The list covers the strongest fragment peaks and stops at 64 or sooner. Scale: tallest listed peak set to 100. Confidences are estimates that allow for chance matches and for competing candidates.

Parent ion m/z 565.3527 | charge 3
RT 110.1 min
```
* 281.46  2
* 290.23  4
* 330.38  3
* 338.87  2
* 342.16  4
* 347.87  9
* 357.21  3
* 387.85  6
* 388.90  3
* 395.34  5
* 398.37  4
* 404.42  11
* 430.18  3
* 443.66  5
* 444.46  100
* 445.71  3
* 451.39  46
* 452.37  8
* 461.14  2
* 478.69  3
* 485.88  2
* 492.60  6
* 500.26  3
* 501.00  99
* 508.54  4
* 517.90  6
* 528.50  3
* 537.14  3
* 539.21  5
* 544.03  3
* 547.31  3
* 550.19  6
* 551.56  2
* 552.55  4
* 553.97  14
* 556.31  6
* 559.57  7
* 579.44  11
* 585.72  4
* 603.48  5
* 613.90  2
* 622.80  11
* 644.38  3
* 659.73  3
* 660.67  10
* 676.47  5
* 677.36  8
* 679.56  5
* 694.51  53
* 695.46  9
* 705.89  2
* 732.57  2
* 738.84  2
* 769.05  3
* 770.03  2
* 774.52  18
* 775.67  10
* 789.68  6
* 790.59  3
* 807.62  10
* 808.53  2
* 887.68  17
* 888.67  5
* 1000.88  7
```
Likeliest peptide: [+304.2071]-ELINIIDQK[+304.2071], 99%
Share of listed intensity explained: 73%
Cleavages seen: 6 of 8
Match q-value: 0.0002
Source protein: Kinesin-like protein KIF20B (KIF20B, Q96Q89)
Fragment annotation: b5++ at 444.46; b6++ at 501.00; y3 at 694.51; y1 at 451.39; b4 at 774.52; b5 at 887.68; y2 at 579.44; b8++ at 622.80; y4++ at 404.42; b3 at 660.67; b4 iso1 at 775.67; y4 at 807.62; y3++ at 347.87; y3 iso1 at 695.46; y1 iso1 at 452.37; b6 at 1000.88; b4++ at 387.85; y6++ at 517.90; b5 iso1 at 888.67; y3-H2O at 676.47; y4 iso1 at 808.53

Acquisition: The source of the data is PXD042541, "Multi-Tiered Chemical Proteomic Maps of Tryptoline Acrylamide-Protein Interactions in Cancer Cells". Organism: Homo sapiens. Experimental condition: strain: Ramos; material: cells. Proteins were proteolysed with trypsin. Fragment ions were generated by CID. Fragment masses are of low resolution, good to about 0.5 m/z.